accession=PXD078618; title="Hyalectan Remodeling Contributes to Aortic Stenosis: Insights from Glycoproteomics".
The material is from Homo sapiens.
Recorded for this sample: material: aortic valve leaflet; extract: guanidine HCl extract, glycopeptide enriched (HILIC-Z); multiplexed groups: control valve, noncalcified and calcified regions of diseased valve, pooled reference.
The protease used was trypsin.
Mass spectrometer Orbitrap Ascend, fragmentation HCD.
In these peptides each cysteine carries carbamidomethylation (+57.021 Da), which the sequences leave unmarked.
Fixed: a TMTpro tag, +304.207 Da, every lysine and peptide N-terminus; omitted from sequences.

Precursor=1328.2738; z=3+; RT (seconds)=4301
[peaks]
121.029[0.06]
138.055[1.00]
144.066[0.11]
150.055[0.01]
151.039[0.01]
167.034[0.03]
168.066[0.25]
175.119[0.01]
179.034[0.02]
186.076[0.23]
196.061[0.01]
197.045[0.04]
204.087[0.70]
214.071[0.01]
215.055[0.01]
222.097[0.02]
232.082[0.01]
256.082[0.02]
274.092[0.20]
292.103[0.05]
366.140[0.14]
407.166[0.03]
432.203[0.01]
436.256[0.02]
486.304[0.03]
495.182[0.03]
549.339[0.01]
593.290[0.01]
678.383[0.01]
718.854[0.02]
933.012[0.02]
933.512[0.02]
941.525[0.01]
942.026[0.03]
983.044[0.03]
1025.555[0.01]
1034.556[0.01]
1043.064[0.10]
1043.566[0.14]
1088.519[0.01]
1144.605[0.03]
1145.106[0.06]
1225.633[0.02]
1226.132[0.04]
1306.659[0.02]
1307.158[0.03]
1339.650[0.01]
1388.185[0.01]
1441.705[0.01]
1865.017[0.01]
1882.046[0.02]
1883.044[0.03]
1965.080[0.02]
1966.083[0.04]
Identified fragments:
y1: 175.119
y4: 486.304
b1: 436.256
b2: 549.339
b3: 678.383
HexNAc fragment oxonium: 138.055
HexNAc fragment oxonium: 144.066
HexNAc-2H2O oxonium: 168.066
HexNAc-H2O oxonium: 186.076
HexNAc oxonium: 204.087
NeuAc-H2O oxonium: 274.092
NeuAc oxonium: 292.103
HexHexNAc oxonium: 366.140
Y0^2: 941.525
Y1^2: 1043.064
Y2^2: 1144.605
Y3^2: 1225.633
Y4^2: 1306.659
Y0: 1882.046
Y0^2 M+1: 942.026
Y1^2 M+1: 1043.566
Y2^2 M+1: 1145.106
Y3^2 M+1: 1226.132
Y4^2 M+1: 1307.158
Y0 M+1: 1883.044
Suggested sequence: MIENGSLSFLPTLR, glycosylated (about 2101 Da of glycan, composition uncertain) - 0.90
Precursor neutral mass: 3981.800 Da